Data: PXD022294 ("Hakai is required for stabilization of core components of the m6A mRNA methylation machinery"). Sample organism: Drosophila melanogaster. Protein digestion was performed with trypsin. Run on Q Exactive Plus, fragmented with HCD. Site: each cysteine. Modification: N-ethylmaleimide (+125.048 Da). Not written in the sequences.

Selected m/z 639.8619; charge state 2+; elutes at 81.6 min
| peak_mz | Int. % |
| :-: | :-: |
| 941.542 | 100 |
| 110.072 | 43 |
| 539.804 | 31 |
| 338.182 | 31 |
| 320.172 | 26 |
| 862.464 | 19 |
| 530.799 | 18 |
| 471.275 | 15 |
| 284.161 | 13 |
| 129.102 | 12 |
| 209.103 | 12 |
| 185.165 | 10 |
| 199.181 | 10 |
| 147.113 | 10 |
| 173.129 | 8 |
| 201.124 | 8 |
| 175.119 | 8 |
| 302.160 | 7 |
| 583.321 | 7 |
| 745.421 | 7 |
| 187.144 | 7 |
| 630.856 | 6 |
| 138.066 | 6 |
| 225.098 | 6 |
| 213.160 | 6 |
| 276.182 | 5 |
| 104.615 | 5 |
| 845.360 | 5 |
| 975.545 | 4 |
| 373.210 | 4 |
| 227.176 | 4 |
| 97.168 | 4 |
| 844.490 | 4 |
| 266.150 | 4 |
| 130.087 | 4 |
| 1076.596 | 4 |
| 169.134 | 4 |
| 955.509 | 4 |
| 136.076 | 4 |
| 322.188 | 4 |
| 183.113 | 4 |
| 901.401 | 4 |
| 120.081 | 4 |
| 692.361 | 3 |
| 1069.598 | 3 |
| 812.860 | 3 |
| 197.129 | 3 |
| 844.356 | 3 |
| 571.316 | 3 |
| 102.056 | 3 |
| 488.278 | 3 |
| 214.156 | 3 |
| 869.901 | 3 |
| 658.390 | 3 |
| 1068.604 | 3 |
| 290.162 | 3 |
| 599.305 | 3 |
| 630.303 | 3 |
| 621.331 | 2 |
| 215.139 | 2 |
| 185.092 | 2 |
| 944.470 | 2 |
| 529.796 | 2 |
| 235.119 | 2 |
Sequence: LSHPVSQELLR, probability 99%
Monoisotopic mass: 1277.7092 Da
Explained intensity: 66%
Backbone bonds with an ion: 7 of 10
Neutral mass: 1277.709 Da
Peak annotations:
102.06 → imm. E
110.07 → imm. H
169.13 → internal PV-28
173.13 → a2
175.12 → y1
183.11 → b2-18
197.13 → internal PV
199.18 → internal LL-28
201.12 → b2
225.10 → internal SH
227.18 → internal LL
235.12 → internal HP
266.15 → internal PVS-18
284.16 → internal PVS
320.17 → b3-18
338.18 → b3
471.28 → y8(2+)
530.80 → y9-18(2+)
539.80 → y9(2+)
583.32 → y10(2+)
621.33 → b6
630.86 → prec-18(2+)
658.39 → y5
745.42 → y6
844.49 → y7
941.54 → y8